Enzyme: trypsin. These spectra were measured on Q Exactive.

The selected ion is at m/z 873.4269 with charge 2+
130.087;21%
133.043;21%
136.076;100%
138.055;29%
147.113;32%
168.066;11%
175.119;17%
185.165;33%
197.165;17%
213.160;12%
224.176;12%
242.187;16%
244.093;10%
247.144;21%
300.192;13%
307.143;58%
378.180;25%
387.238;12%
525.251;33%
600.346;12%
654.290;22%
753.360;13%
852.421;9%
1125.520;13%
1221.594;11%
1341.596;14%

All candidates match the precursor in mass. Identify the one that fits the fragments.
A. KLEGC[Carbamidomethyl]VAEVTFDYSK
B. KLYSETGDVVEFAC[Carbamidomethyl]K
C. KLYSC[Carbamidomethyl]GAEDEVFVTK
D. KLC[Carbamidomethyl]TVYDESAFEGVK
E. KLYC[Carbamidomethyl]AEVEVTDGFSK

B

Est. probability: 0.99
Matched peaks: y1 (147.113), y2 (307.143), y3 (378.180), y4 (525.251), y5 (654.290), y6 (753.360), y7 (852.421), y10 (1125.520), y12 (1341.596), b2 (242.187), b11 (1221.594), y1-NH3 (130.087), b2-H2O (224.176), b3-H2O (387.238), imm. C(cam) (133.043), imm. Y (136.076)